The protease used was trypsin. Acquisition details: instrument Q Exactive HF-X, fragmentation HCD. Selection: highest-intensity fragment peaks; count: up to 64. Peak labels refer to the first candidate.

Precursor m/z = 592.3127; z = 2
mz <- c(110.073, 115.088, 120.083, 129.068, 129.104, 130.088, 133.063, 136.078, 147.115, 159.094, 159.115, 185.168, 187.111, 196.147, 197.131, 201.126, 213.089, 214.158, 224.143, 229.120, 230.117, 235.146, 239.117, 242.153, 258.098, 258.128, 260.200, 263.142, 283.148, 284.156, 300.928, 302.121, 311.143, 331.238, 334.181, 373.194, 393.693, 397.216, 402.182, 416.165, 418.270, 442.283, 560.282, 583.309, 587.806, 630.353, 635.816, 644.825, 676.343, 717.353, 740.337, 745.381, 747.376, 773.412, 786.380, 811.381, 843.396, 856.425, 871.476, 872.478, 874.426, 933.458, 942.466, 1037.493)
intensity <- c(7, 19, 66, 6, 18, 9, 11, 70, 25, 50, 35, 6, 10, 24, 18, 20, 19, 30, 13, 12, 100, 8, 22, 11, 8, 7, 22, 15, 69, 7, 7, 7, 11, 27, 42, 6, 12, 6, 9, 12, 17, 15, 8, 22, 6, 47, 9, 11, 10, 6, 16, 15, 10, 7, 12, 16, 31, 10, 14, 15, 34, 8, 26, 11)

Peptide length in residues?
Peptide length = 10 residues.

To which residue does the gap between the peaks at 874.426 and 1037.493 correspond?
The separation is 163.067, consistent with tyrosine (Y) at residue mass 163.063.

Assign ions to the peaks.
147.115 is y1 +K, 397.216 is y3 +SY, 560.282 is y4 +Y, 786.380 is y6 +PE, 393.693 is y6^2+, 843.396 is y7 +G, 942.466 is y8 +V, 242.153 is b2 +QI, 874.426 is b8, 1037.493 is b9 +Y, 129.104 is y1-H2O, 130.088 is y1-NH3, 224.143 is b2-H2O, 856.425 is b8-H2O, 214.158 is a2, 583.309 is precursor-H2O^2+, 136.078 is Y immonium

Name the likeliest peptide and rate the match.
QIVGPEYSYK
Certainty: good, 85%
Competing matches: QLVGPEYSYK - speculative, 10%
The sequence fits with Ile and with Leu.